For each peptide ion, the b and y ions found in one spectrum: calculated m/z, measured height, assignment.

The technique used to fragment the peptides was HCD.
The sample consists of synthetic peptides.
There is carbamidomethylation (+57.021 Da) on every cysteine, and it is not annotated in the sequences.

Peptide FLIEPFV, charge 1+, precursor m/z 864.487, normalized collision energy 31
261.1598 78 (b_2)
265.1547 45 (y_2)
362.2074 100 (y_3)
374.2438 19 (b_3)
491.2500 6 (y_4)
503.2864 6 (b_4)

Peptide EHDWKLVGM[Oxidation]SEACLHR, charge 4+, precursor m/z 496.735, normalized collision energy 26
175.1190 45 (y_1)
267.1088 45 (b_2)
293.1499 11 (y_4^2)
312.1779 55 (y_2)
328.6685 28 (y_5^2)
382.1357 34 (b_3)
392.5147 9 (y_10^3)
405.2007 9 (b_6^2)
425.2619 62 (y_3)
436.7058 19 (y_7^2)
483.2456 11 (b_8^2)
534.9341 34 (y_13^3)
538.7343 100 (y_9^2)
556.7633 9 (b_9^2)
573.2765 38 (y_14^3)
585.2926 53 (y_4)
588.2684 51 (y_10^2)
656.3297 70 (y_5)
664.8006 9 (b_11^2)
700.3192 28 (b_12^2)
708.8580 21 (y_12^2)
780.3345 11 (b_13^2)
809.3940 13 (b_6)
872.4043 21 (y_7)

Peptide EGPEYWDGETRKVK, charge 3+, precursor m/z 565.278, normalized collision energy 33
147.1128 98 (y_1)
187.0713 7 (b_2)
246.1812 17 (y_2)
284.1241 6 (b_3)
316.2161 6 (y_5^2)
409.2481 37 (y_7^2)
466.7616 31 (y_8^2)
559.8013 100 (y_9^2)
631.4250 9 (y_5)
641.3329 78 (y_10^2)
705.8542 27 (y_11^2)
754.3806 19 (y_12^2)
817.4890 20 (y_7)
932.5160 37 (y_8)
1118.5953 8 (y_9)

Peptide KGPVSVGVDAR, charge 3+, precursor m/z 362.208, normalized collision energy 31
175.1190 21 (y_1)
186.1237 4 (b_2)
230.6293 2 (y_4^2)
235.1421 1 (b_5^2)
246.1561 100 (y_2)
361.1830 51 (y_3)
382.2449 9 (b_4)
460.2514 8 (y_4)
469.2769 27 (b_5)
517.2729 71 (y_5)
568.3453 2 (b_6)
616.3413 6 (y_6)
625.3668 9 (b_7)
703.3734 2 (y_7)

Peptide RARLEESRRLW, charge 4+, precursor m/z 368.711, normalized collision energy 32
192.6269 25 (b_3^2)
205.0972 20 (y_1)
228.1455 10 (b_2)
313.6903 50 (b_5^2)
318.1812 20 (y_2)
359.2114 100 (y_5^2)
378.2116 80 (b_6^2)
385.5549 30 (b_9^3)
423.2496 20 (b_10^3)
423.7327 15 (y_6^2)
439.2458 25 (y_10^3)
474.2823 10 (y_3)
488.2540 30 (y_7^2)
499.7781 5 (b_8^2)
544.7960 20 (y_8^2)

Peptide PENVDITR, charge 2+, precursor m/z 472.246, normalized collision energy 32
175.1190 17 (y_1)
227.1026 37 (b_2)
276.1666 6 (y_2)
341.1456 19 (b_3)
389.2507 24 (y_3)
440.2140 3 (b_4)
504.2776 31 (y_4)
555.2409 5 (b_5)
603.3461 20 (y_5)
717.3890 100 (y_6)
846.4316 68 (y_7)

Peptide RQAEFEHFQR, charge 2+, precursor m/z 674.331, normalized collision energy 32
175.1190 80 (y_1)
449.7119 60 (b_7^2)
485.2467 20 (b_4)
587.3049 100 (y_4)
761.3577 80 (b_6)
863.4158 20 (y_6)
898.4166 40 (b_7)
1063.4956 40 (y_8)
1173.5436 40 (b_9)
1191.5542 60 (y_9)

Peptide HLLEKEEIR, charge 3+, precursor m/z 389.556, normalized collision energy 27
175.1190 37 (y_1)
251.1503 72 (b_2)
273.6477 1 (y_4^2)
288.2030 38 (y_2)
311.1896 2 (b_5^2)
337.6952 20 (y_5^2)
364.2343 30 (b_3)
375.7109 18 (b_6^2)
402.2165 10 (y_6^2)
417.2456 77 (y_3)
440.2322 4 (b_7^2)
458.7585 35 (y_7^2)
493.2769 38 (b_4)
515.3006 31 (y_8^2)
546.2882 100 (y_4)
621.3719 5 (b_5)
674.3832 20 (y_5)
803.4258 13 (y_6)
916.5098 1 (y_7)

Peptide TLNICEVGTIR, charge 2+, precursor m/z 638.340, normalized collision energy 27
175.1190 5 (y_1)
215.1390 29 (b_2)
288.2030 3 (y_2)
329.1819 37 (b_3)
389.2507 3 (y_3)
417.7105 4 (y_7^2)
442.2660 10 (b_4)
446.2722 23 (y_4)
474.2526 5 (y_8^2)
531.2740 11 (y_9^2)
545.3406 15 (y_5)
587.8161 3 (y_10^2)
602.2966 2 (b_5)
674.3832 21 (y_6)
731.3392 2 (b_6)
830.4077 1 (b_7)
834.4138 100 (y_7)
947.4979 33 (y_8)
1061.5408 61 (y_9)